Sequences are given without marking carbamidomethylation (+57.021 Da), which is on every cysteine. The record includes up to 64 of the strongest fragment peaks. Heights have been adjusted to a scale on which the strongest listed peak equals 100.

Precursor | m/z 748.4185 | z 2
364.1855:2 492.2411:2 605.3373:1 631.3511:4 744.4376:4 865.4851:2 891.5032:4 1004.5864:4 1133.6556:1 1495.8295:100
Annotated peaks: [(364.1855, "b2"), (492.2411, "b3"), (605.3373, "b4"), (631.3511, "y6"), (744.4376, "y7"), (865.4851, "b6"), (891.5032, "y8"), (1004.5864, "y9"), (1495.8295, "prec")]
Proposed peptide: YK[Lactyl]QIFLGGVDKR
Estimated probability: 35%
Measured neutral mass: 1494.822 Da

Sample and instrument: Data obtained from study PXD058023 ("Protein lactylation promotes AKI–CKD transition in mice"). Origin (species): Mus musculus. The protease here was trypsin. What were the spectra measured on? timsTOF Pro. Note that fragments of known charge are reported as if singly charged.